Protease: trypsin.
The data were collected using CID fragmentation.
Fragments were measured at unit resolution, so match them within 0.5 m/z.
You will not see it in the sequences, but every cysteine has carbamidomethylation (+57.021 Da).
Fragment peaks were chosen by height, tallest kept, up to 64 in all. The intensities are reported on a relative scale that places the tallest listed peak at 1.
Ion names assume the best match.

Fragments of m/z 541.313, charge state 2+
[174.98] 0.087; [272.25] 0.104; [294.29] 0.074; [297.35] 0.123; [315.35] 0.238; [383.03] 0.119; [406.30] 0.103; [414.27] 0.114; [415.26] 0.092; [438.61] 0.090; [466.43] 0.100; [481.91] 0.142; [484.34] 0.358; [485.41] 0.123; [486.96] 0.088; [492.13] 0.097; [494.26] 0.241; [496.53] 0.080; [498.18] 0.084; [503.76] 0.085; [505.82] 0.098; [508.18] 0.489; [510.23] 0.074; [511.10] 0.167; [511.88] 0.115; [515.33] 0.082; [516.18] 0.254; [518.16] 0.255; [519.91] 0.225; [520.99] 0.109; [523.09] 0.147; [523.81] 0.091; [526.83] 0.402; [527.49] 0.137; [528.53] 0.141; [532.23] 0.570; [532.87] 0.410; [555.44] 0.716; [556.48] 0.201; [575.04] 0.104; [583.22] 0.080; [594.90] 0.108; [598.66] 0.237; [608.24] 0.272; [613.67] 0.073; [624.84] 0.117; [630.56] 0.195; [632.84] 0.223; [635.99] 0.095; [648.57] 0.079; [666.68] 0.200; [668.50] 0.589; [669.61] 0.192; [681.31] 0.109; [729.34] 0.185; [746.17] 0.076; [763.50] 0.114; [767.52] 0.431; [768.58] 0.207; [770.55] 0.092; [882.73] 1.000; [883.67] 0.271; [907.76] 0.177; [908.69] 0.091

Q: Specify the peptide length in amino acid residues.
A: 10 residues.

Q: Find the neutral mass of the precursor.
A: Result 1080.611 Da; calc: (m/z − 1.00728) × 2.

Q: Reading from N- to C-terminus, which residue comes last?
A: R, that is, arginine.

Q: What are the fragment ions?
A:
294.29: y2-H2O
297.35: b3-H2O
315.35: b3
414.27: b4
466.43: y4-H2O
484.34: y4
485.41: y4 isotope
510.23: b5-NH3
527.49: b5
532.23: parent-H2O++
555.44: y5
556.48: y5 isotope
598.66: b6
668.50: y6
669.61: y6 isotope
767.52: y7
768.58: y7 isotope
770.55: b8
882.73: y8
883.67: y8 isotope
907.76: b9
908.69: b9 isotope

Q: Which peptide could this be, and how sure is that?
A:
#1 AKDVLATAHR (firm)

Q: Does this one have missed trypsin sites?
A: The number of missed sites is 1: after K2.

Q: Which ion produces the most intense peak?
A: mz=882.73; ion=y8; description=the last 8 residues (DVLATAHR), charge 1+

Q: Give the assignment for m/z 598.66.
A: m/z 598.66 is b6: the first 6 residues (AKDVLA), charge 1+.